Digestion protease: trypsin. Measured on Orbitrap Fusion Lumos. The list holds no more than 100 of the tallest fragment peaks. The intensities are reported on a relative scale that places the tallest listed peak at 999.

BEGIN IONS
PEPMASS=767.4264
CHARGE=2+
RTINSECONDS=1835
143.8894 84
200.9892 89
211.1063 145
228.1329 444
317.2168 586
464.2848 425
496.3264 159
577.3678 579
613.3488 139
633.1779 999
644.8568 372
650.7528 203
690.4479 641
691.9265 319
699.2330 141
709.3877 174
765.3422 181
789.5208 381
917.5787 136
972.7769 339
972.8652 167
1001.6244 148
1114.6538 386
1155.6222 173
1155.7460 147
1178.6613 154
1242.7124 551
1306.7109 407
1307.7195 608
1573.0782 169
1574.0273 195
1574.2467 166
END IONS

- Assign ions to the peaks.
  317.2168 = y3 +GLK | 464.2848 = y4 +F | 577.3678 = y5 +L | 690.4479 = y6 +I | 789.5208 = y7 +V | 917.5787 = y8 +Q | 1178.6613 = y10 +NM(+15.99) | 1306.7109 = y11 +Q | 228.1329 = b2 +VQ | 1114.6538 = y10-CH4SO | 1242.7124 = y11-CH4SO | 211.1063 = b2-NH3 | 1307.7195 = y11 isotope

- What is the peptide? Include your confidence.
  VQQNM(+15.99)QVILFGLK
Posterior probability: 0.99

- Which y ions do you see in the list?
  y3, y4, y5, y6, y7, y8, y10 and y11.

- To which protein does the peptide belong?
  Uncharacterized protein (SS50377_27325, A0A9P8LMV2), residues 113 to 125 (other genes whose proteins hold it: 2).